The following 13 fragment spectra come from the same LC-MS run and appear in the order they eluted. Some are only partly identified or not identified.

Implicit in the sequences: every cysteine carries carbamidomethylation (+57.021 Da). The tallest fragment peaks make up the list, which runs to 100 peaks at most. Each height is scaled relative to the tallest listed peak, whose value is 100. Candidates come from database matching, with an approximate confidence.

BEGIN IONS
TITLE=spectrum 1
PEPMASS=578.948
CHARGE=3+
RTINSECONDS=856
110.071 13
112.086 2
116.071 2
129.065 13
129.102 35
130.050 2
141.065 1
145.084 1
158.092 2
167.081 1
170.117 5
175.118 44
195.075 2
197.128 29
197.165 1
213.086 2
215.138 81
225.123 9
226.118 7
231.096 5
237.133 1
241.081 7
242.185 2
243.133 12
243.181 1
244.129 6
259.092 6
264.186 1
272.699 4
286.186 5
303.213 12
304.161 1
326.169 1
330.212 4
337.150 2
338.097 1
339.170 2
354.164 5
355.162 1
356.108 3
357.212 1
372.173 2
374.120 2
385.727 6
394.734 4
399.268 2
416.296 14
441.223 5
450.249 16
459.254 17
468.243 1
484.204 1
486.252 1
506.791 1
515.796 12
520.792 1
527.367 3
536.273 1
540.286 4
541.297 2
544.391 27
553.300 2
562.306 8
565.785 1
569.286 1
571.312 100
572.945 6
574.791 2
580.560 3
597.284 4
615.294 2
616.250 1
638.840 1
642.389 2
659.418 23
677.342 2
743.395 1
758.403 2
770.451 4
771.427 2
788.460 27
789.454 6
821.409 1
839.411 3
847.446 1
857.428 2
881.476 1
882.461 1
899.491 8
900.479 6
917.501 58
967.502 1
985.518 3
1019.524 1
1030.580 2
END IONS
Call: EEEAKEATGLHVHER
How sure: 0.90
Runners-up: none close
Fragment annotation: 110.071 [Imm-H], 112.086 [Imm-R-NH3], 158.092 [y1-NH3], 175.118 [y1], 231.096 [a2], 241.081 [b2-H2O], 259.092 [b2], 304.161 [y2], 441.223 [y3], 540.286 [y4], 565.785 [y10-H2O++], 572.945 [parent-H2O+++], 574.791 [y10++], 638.840 [y11++], 677.342 [y5], 847.446 [y7], 1019.524 [y9]

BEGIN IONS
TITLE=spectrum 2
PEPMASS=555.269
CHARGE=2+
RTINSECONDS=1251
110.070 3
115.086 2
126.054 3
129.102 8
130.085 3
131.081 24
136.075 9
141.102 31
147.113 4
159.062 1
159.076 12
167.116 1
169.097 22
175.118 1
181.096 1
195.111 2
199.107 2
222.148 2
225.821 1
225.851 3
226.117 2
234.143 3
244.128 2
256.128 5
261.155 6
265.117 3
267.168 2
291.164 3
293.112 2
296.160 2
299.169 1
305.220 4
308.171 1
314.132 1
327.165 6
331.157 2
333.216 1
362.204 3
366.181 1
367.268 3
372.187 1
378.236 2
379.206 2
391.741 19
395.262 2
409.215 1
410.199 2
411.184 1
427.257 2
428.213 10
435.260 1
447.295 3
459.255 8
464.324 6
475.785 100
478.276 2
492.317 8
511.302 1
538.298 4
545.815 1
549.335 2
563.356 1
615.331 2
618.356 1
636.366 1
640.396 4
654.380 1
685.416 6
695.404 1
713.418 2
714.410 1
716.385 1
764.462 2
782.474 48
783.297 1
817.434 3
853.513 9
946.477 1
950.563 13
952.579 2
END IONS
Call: YETTHVFGR
How sure: 0.90
Runners-up: none close
Fragment annotation: 110.070 [Imm-H], 136.075 [Imm-Y], 175.118 [y1], 265.117 [a2], 293.112 [b2], 308.171 [y5++], 379.206 [y3], 409.215 [y7++], 478.276 [y4], 615.331 [y5], 716.385 [y6], 817.434 [y7], 946.477 [y8]

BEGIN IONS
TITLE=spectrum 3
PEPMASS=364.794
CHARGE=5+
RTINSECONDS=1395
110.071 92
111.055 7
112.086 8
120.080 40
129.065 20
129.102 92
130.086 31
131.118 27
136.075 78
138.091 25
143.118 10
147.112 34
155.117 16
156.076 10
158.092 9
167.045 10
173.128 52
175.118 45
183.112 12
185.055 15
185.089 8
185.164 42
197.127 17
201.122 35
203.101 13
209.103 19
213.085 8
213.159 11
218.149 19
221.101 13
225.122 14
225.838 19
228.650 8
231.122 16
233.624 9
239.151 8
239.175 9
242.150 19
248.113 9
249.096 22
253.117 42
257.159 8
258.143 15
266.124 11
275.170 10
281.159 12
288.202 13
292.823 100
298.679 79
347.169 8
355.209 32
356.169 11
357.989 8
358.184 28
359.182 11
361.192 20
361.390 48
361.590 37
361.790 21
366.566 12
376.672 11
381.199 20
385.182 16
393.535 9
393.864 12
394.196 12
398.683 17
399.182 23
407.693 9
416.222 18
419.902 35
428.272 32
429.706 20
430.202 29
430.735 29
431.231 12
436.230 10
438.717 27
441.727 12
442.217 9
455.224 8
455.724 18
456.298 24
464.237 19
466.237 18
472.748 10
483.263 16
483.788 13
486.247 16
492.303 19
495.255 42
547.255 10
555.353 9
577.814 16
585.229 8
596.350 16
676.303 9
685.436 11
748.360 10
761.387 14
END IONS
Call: [Gln->pyro-Glu]-QKHQEYLNSILQHAK
How sure: 0.99
Runners-up: none close
Fragment annotation: 110.071 [Imm-H], 129.102 [y1-H2O], 130.086 [y1-NH3], 136.075 [Imm-Y], 147.112 [y1], 201.122 [y2-NH3], 218.149 [y2], 233.624 [y4-NH3++], 298.679 [y5++], 355.209 [y3], 359.182 [b3-H2O], 361.192 [parent-H2O^5], 361.390 [parent-NH3^5], 361.590 [parent-NH3^5 iso1], 361.790 [parent-NH3^5 iso2], 399.182 [b6++], 455.724 [b7++], 466.237 [y4-NH3], 483.263 [y4], 547.255 [b9-H2O++], 596.350 [y5]

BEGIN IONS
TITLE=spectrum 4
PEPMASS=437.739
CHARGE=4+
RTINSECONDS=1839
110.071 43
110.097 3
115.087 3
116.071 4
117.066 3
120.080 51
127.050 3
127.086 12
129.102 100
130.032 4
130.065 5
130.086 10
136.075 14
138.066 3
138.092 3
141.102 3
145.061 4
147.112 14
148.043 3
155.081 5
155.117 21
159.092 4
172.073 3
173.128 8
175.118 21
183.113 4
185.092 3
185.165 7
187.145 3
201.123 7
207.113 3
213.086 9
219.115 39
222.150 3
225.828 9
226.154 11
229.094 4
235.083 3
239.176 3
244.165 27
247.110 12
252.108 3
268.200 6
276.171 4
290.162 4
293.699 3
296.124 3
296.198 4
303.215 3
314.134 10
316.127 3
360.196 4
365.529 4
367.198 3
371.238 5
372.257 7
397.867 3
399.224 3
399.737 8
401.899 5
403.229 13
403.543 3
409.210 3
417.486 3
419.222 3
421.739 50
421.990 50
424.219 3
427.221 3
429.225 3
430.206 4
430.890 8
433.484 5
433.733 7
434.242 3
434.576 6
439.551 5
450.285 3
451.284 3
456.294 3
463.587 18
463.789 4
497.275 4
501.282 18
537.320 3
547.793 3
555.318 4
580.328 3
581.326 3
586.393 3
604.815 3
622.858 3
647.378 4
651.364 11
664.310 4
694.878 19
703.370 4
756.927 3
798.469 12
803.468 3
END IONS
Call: M[Oxidation]VISGGNFKPDTLKPK
How sure: 0.99
Runners-up: none close
Fragment annotation: 120.080 [Imm-F], 129.102 [y1-H2O], 130.086 [y1-NH3], 147.112 [y1], 183.113 [b2-CH4SO], 219.115 [a2], 226.154 [y2-H2O], 229.094 [int. GGN], 244.165 [y2], 247.110 [b2], 293.699 [y5++], 296.124 [int. PDT-H2O], 296.198 [b3-CH4SO], 314.134 [int. PDT], 316.127 [int. SGGN], 360.196 [b3], 372.257 [y3], 399.737 [y7++], 421.739 [parent-CH4SO++++], 421.990 [parent-CH4SO++++ iso1], 427.221 [int. PDTL], 433.484 [parent-NH3++++], 433.733 [parent-NH3++++ iso1], 434.576 [y12+++], 463.587 [y13+++], 463.789 [y8++], 501.282 [y14+++], 537.320 [y9++], 586.393 [y5], 622.858 [y11++], 651.364 [y12++], 694.878 [y13++], 798.469 [y7]

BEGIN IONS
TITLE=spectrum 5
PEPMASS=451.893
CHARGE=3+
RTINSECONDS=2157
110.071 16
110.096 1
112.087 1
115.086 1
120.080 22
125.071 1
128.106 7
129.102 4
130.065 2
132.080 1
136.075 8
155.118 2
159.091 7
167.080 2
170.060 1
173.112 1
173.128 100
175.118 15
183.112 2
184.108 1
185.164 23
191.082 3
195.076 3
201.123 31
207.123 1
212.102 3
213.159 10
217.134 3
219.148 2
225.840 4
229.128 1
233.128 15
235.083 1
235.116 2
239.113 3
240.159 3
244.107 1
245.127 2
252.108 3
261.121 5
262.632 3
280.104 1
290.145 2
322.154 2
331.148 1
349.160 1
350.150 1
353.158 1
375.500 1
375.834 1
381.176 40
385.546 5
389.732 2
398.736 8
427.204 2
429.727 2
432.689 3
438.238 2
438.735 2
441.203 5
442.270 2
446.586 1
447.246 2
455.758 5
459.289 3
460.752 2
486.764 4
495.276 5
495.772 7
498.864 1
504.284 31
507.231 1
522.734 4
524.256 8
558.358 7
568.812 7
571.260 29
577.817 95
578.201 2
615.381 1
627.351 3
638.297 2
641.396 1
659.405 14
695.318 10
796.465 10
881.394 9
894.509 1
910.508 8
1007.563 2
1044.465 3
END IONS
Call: VLPYWGNPHDR
How sure: 0.99
Runners-up: none close
Fragment annotation: 110.071 [Imm-H], 112.087 [Imm-R-NH3], 136.075 [Imm-Y], 159.091 [Imm-W], 175.118 [y1], 185.164 [a2], 213.159 [b2], 262.632 [y4++], 290.145 [y2], 349.160 [int. NPH], 381.176 [y9+++], 427.204 [y3], 432.689 [y7-NH3++], 441.203 [y7++], 507.231 [y4-NH3], 522.734 [y8++], 524.256 [y4], 571.260 [y9++], 638.297 [y5], 695.318 [y6], 881.394 [y7], 1044.465 [y8]

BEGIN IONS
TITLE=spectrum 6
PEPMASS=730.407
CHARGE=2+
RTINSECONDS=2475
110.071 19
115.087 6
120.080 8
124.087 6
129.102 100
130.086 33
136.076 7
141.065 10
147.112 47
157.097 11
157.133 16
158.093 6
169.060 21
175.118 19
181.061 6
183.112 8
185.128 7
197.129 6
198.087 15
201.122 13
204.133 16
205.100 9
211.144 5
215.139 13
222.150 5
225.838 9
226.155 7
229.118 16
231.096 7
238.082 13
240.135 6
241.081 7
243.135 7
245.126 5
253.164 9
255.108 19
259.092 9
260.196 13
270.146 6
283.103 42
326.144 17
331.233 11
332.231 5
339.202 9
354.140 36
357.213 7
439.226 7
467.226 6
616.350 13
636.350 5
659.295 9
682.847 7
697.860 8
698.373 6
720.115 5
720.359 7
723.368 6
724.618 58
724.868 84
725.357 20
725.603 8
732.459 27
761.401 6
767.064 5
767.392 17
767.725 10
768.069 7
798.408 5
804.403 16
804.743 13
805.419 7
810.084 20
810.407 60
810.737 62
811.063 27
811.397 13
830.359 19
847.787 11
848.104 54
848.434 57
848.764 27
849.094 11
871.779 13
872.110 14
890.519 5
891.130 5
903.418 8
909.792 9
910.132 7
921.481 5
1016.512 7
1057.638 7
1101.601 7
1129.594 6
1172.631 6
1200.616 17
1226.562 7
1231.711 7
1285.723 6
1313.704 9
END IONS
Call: LDSSTQDRLIALK
How sure: 0.90
Runners-up: none close
Fragment annotation: 129.102 [y1-H2O], 130.086 [y1-NH3], 147.112 [y1], 201.122 [a2], 229.118 [b2], 260.196 [y2], 331.233 [y3], 616.350 [y11++], 903.418 [b8], 1016.512 [b9], 1057.638 [y9], 1129.594 [b10], 1172.631 [a11], 1200.616 [b11], 1231.711 [y11], 1313.704 [b12]

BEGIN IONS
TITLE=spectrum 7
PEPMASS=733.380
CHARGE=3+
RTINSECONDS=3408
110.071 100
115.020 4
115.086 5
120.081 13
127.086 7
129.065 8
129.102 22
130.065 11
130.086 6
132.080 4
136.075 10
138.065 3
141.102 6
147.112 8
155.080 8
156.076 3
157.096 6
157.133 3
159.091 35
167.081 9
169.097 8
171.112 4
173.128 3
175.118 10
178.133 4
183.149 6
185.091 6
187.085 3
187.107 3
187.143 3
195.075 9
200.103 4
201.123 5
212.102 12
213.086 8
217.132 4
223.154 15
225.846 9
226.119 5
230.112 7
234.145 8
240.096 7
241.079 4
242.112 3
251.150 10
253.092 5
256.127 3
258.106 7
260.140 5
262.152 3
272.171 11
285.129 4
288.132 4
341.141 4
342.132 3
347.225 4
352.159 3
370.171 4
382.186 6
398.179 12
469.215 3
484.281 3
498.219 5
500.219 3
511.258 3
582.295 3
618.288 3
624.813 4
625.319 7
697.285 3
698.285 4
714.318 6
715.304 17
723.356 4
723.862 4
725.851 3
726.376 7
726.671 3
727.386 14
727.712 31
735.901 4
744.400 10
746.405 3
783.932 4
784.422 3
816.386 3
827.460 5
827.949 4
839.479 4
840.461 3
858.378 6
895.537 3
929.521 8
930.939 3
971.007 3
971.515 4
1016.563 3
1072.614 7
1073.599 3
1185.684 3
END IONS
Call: QETWSPFHISLKPYHISK
How sure: 0.99
Runners-up: none close
Fragment annotation: 110.071 [Imm-H], 120.081 [Imm-F], 129.102 [y1-H2O], 130.086 [y1-NH3], 136.075 [Imm-Y], 147.112 [y1], 157.096 [int. SP-CO], 159.091 [Imm-W], 167.081 [int. SP-H2O], 173.128 [int. IS-CO], 185.091 [int. SP], 201.123 [int. IS], 223.154 [int. HI-CO], 230.112 [a2], 234.145 [y2], 240.096 [b2-H2O], 241.079 [b2-NH3], 251.150 [int. HI], 258.106 [b2], 260.140 [int. TW-CO], 288.132 [int. TW], 341.141 [b3-H2O], 342.132 [b3-NH3], 347.225 [y3], 382.186 [int. PFH], 398.179 [int. PYH], 469.215 [int. SPFH], 484.281 [y4], 498.219 [b8-H2O++], 511.258 [int. PYHI], 582.295 [int. PFHIS], 726.376 [y6-H2O], 727.386 [parent-H2O+++], 727.712 [parent-NH3+++], 744.400 [y6], 783.932 [y13++], 827.460 [y14++], 858.378 [b7-H2O], 971.007 [y16++], 971.515 [y16++ iso1], 1072.614 [y9], 1185.684 [y10]

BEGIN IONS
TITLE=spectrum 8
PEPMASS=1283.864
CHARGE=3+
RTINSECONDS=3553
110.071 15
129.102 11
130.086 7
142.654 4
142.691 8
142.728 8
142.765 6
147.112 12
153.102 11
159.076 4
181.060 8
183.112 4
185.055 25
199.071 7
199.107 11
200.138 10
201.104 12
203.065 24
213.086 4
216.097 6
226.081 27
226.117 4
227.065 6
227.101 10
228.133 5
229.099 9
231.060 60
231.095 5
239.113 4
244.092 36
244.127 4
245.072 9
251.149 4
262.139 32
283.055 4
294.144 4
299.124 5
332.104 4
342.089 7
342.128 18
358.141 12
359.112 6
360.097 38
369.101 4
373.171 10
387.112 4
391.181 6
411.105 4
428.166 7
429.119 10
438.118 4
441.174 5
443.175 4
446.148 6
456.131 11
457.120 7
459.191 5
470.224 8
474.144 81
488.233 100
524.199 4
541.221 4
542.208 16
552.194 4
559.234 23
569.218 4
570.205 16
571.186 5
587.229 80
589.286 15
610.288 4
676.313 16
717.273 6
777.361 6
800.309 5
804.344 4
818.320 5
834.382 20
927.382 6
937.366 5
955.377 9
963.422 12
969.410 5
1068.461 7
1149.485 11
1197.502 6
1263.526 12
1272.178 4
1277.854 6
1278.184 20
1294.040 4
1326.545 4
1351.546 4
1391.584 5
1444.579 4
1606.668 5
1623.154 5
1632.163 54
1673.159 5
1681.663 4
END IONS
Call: DDENIPMETEETHLEETTESQQNGEEGTSTPEDK
How sure: 0.99
Runners-up: none close
Fragment annotation: 110.071 [Imm-H], 129.102 [y1-H2O], 130.086 [y1-NH3], 147.112 [y1], 159.076 [int. GT], 199.107 [int. TP], 200.138 [int. NI-CO], 201.104 [int. PM-CO], 203.065 [a2], 213.086 [int. ET-H2O], 216.097 [int. SQ], 226.081 [int. EN-H2O], 227.101 [int. PE], 228.133 [int. NI], 229.099 [int. PM], 231.060 [b2], 231.095 [int. ET], 239.113 [int. TH], 244.092 [int. EN], 244.127 [y2-H2O], 251.149 [int. HL], 262.139 [y2], 332.104 [a3], 342.089 [b3-H2O], 342.128 [int. PED], 358.141 [int. PME], 373.171 [y3-H2O], 391.181 [y3], 443.175 [int. TPED], 446.148 [a4], 456.131 [b4-H2O], 457.120 [b4-NH3], 459.191 [int. PMET], 470.224 [y4-H2O], 474.144 [b4], 488.233 [y4], 559.234 [a5], 569.218 [b5-H2O], 570.205 [b5-NH3], 587.229 [b5], 589.286 [y5], 676.313 [y6], 717.273 [int. PMETEE], 777.361 [y7], 834.382 [y8], 963.422 [y9], 969.410 [y18++], 1149.485 [y11], 1263.526 [y12], 1277.854 [parent-H2O+++], 1278.184 [parent-NH3+++], 1294.040 [b22++], 1391.584 [y13], 1606.668 [y15], 1673.159 [b30-NH3++], 1681.663 [b30++]

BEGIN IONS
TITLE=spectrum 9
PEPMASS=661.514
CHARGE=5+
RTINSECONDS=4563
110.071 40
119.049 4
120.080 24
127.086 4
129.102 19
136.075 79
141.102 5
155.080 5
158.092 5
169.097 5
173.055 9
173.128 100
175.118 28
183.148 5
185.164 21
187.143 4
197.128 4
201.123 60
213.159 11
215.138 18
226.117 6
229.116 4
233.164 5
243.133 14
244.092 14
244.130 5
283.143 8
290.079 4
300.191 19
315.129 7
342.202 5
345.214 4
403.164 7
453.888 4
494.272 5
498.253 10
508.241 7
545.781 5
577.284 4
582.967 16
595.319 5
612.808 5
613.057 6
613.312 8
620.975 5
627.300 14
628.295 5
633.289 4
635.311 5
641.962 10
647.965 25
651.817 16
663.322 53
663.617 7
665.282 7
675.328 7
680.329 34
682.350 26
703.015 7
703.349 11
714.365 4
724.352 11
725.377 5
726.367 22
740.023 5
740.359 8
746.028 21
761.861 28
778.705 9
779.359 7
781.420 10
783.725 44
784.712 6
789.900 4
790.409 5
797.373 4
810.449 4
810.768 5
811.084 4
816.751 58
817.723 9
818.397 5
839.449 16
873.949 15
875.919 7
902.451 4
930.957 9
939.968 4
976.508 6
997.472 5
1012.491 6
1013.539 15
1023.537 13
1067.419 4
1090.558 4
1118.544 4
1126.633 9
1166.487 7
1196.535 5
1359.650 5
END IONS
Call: NSMYHVGDYVYVEPAEANLQPHIVCIER
How sure: 0.90
Runners-up: none close
Fragment annotation: 110.071 [Imm-H], 136.075 [Imm-Y], 158.092 [y1-NH3], 175.118 [y1], 582.967 [y15+++], 665.282 [b11++], 725.377 [y12++], 789.900 [y13++], 873.949 [y15++], 1023.537 [y8], 1067.419 [b9], 1166.487 [b10]

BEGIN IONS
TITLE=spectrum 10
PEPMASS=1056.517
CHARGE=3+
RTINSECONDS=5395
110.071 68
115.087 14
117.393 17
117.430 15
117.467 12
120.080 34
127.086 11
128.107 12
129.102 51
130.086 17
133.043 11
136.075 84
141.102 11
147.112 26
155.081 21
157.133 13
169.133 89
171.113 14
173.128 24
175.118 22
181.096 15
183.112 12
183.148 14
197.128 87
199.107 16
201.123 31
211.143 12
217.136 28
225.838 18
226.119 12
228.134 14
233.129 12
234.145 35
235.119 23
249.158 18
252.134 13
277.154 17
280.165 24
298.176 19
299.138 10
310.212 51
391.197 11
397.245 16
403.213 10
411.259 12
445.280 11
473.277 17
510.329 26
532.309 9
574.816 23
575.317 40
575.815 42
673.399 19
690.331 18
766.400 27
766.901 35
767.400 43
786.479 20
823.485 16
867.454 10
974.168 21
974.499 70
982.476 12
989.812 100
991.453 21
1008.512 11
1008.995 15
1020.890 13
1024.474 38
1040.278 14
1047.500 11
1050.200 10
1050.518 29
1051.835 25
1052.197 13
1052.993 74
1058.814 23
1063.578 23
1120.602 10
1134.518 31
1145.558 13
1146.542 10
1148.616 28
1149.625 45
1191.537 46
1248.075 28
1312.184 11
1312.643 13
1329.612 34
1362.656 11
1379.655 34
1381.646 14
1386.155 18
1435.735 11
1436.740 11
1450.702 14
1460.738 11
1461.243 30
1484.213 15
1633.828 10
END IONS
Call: VTPVLYLNYGPYSSYAPHYDSTFANISK
How sure: 0.99
Runners-up: none close
Fragment annotation: 110.071 [Imm-H], 120.080 [Imm-F], 129.102 [y1-H2O], 130.086 [y1-NH3], 136.075 [Imm-Y], 147.112 [y1], 173.128 [a2], 183.112 [b2-H2O], 201.123 [b2], 234.145 [y2], 280.165 [b3-H2O], 298.176 [b3], 310.212 [int. PVL], 391.197 [int. YLN], 397.245 [b4], 411.259 [int. TPVL], 473.277 [int. PVLY], 510.329 [b5], 532.309 [y5], 673.399 [b6], 690.331 [y12++], 786.479 [b7], 867.454 [y8], 982.476 [y9], 989.812 [y26+++], 1024.474 [y18++], 1050.518 [parent-H2O+++], 1052.993 [y19++], 1063.578 [b9], 1120.602 [b10], 1134.518 [y20++], 1145.558 [y10], 1191.537 [y21++], 1248.075 [y22++], 1329.612 [y23++], 1379.655 [y12], 1386.155 [y24++], 1450.702 [y13], 1484.213 [y26++]

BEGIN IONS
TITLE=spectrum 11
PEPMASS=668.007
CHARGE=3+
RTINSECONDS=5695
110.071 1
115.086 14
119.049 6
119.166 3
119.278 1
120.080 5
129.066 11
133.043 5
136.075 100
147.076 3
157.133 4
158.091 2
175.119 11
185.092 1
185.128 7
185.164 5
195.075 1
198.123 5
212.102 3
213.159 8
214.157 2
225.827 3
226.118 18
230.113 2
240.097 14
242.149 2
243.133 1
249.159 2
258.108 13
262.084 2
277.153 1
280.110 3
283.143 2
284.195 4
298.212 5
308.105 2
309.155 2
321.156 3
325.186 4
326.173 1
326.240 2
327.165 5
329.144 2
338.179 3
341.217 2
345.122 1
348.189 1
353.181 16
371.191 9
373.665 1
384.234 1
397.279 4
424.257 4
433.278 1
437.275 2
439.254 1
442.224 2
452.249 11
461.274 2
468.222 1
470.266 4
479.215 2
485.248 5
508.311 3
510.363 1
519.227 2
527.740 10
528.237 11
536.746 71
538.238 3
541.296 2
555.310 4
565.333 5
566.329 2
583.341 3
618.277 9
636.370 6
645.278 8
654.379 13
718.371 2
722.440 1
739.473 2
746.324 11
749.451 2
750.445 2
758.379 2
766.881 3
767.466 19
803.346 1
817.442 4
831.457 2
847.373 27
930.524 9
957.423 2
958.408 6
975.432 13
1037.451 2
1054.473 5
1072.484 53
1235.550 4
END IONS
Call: EQLVLALYPQTTCFYR
How sure: 0.99
Runners-up: none close
Fragment annotation: 120.080 [Imm-F], 133.043 [Imm-C(cam)], 136.075 [Imm-Y], 157.133 [int. LA-CO], 158.091 [y1-NH3], 175.119 [y1], 185.128 [int. LA], 185.164 [int. LV-CO], 198.123 [int. PQ-CO], 213.159 [int. LV], 226.118 [int. PQ], 230.113 [a2], 240.097 [b2-H2O], 242.149 [int. QL], 249.159 [int. LY-CO], 258.108 [b2], 262.084 [int. TC], 277.153 [int. LY], 280.110 [int. CF-CO], 284.195 [int. VLA], 298.212 [int. LAL], 308.105 [int. CF], 309.155 [int. PQT-H2O], 321.156 [y2-NH3], 326.240 [int. LVL], 327.165 [int. PQT], 338.179 [y2], 341.217 [int. QLV], 348.189 [int. ALY], 353.181 [b3-H2O], 371.191 [b3], 373.665 [y5++], 397.279 [int. LVLA], 452.249 [b4-H2O], 461.274 [int. LALY], 468.222 [y3-NH3], 470.266 [b4], 479.215 [y7-H2O++], 485.248 [y3], 527.740 [y8-H2O++], 528.237 [y8-NH3++], 536.746 [y8++], 565.333 [b5-H2O], 583.341 [b5], 618.277 [y9++], 636.370 [b6-H2O], 645.278 [y4], 654.379 [b6], 739.473 [a7], 746.324 [y5], 749.451 [b7-H2O], 750.445 [b7-NH3], 766.881 [y12++], 767.466 [b7], 847.373 [y6], 930.524 [b8], 957.423 [y7-H2O], 958.408 [y7-NH3], 975.432 [y7], 1054.473 [y8-H2O], 1072.484 [y8], 1235.550 [y9]

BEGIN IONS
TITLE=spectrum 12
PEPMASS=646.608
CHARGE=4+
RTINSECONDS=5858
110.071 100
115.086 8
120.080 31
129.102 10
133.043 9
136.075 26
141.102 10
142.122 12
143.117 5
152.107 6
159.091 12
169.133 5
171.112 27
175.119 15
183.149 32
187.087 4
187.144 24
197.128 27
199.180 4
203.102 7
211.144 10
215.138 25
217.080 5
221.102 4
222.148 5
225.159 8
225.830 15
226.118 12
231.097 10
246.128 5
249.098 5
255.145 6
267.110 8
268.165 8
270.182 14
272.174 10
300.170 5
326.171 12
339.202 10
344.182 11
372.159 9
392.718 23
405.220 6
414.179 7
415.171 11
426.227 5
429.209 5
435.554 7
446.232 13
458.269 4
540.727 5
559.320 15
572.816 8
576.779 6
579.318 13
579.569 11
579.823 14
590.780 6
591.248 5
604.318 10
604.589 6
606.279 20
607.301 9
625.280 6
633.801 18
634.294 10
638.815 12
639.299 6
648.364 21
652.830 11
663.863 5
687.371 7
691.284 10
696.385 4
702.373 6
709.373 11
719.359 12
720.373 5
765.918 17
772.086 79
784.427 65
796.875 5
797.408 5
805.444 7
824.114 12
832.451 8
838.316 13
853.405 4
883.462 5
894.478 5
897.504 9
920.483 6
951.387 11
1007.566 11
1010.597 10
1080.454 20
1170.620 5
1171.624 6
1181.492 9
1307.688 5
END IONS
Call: LGVPLGAFHASLLHCLLPQLSSPR
How sure: 0.99
Runners-up: none close
Fragment annotation: 110.071 [Imm-H], 120.080 [Imm-F], 133.043 [Imm-C(cam)], 143.117 [a2], 171.112 [b2], 175.119 [y1], 255.145 [y2-NH3], 268.165 [int. PLG], 270.182 [b3], 272.174 [y2], 339.202 [int. LPQ], 392.718 [y7++], 429.209 [y4-NH3], 446.232 [y4], 559.320 [y5], 579.318 [y21++++], 579.569 [y21++++ iso1], 579.823 [y21++++ iso2], 687.371 [y6], 702.373 [y12-NH3++], 772.086 [y21+++], 784.427 [y7], 824.114 [y23+++], 897.504 [y8], 1010.597 [y9], 1170.620 [y10], 1171.624 [y10 iso1], 1307.688 [y11]

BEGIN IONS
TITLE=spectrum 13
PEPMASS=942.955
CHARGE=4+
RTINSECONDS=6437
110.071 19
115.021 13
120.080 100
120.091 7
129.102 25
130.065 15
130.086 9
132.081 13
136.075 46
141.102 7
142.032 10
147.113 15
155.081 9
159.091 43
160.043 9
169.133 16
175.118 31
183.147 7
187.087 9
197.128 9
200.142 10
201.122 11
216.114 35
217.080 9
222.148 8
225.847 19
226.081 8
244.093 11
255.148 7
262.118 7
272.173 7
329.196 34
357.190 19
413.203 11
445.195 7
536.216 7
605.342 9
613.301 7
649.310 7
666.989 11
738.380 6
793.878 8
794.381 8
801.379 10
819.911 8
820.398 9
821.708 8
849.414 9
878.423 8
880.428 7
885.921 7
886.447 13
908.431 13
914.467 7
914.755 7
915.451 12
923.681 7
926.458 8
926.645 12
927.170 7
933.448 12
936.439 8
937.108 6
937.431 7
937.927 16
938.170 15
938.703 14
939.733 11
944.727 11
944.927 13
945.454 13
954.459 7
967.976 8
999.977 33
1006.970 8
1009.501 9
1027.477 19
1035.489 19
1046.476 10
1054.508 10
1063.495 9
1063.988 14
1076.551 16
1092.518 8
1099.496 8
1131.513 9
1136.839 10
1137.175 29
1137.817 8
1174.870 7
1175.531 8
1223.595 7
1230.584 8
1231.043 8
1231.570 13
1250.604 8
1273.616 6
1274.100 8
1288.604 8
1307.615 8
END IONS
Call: KDPSAFFSFPVTDFIAPGYSMIIKHPM[Oxidation]DFSTMK
How sure: 0.50
Runners-up: KDPSAFFSFPVTDFIAPGYSM[Oxidation]IIKHPMDFSTMK (0.40)
The doubt is over which residue is modified.
Fragment annotation, taking the likeliest candidate: 110.071 [Imm-H], 120.080 [Imm-F], 129.102 [y1-H2O], 130.086 [y1-NH3], 136.075 [Imm-Y], 147.113 [y1], 413.203 [y10+++], 536.216 [int. PGYSM], 613.301 [y5], 666.989 [y17+++], 793.878 [b14++], 794.381 [b14++ iso1], 849.414 [y22+++], 880.428 [b8], 938.703 [parent-NH3++++], 954.459 [b18-NH3++], 967.976 [y17-CH4SO++], 999.977 [y17++], 1027.477 [b9], 1035.489 [y18++], 1223.595 [b11], 1273.616 [y22++], 1307.615 [b12-NH3]

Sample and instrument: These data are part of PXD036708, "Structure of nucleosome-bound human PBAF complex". The sample was prepared from Homo sapiens. Structural study of the recombinant 13-subunit human PBAF chromatin remodeling complex bound to an in vitro acetylated nucleosome in the ADP-BeF3 state. Cross-linking mass spectrometry of the PBAF-nucleosome complex supported cryo-EM model building; the three runs are repeat injections of one cross-linked sample. Experimental condition: strain: Expi293F; material: purified recombinant PBAF complex bound to acetylated nucleosome; treatment: DSS cross-linking with ADP-BeF3. Proteins were proteolysed with trypsin. How were the spectra acquired? On Q Exactive, using HCD.